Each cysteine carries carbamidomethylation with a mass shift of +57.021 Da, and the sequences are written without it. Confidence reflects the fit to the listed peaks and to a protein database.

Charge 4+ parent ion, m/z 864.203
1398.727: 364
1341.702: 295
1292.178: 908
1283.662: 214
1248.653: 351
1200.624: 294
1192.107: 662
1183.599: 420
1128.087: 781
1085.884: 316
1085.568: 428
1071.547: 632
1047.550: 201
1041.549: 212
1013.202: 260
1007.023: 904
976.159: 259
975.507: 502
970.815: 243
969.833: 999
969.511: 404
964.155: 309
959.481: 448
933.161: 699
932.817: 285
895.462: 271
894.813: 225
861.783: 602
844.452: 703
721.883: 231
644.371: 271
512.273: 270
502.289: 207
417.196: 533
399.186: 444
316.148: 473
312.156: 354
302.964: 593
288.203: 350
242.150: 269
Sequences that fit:
1) SLDTLQNVSLQLEGLERDNKQLDAENLELR	99%
Modifications: none; Theoretical neutral mass: 3452.7747 Da; Intensity explained: 70%; Backbone bonds with an ion: 17 of 29; From protein: Protein Daple (CCDC88C, Q9P219); Position in protein: 681-710; Organism: Homo sapiens; Neutral mass: 3452.783 Da
Annotated peaks:
242.150	int LQ
288.203	y2
316.148	b3
399.186	b4-H2O
417.196	b4
512.273	b5-H2O
644.371	y5
721.883	y12++
844.452	y7
861.783	y22+++
894.813	y23+++
932.817	y24+++
959.481	y8
969.511	y16-H2O++
975.507	b26+++
1007.023	y17++
1013.202	b27+++
1071.547	b10
1128.087	y19++
1183.599	y10-NH3
1192.107	y20++
1200.624	y10
1248.653	y21++
1283.662	y22-NH3++
1292.178	y22++
1341.702	y23++
1398.727	y24++

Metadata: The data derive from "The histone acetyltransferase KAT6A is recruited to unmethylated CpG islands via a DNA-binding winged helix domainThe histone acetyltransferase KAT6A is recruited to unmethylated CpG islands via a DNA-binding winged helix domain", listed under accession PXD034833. The biological source of the sample is Homo sapiens. Conditions of this sample: strain: HEK293; material: cells; extract: FLAG immunoprecipitation. Peptides were produced with trypsin as the protease. Spectra were acquired by HCD fragmentation; the instrument was Q Exactive HF.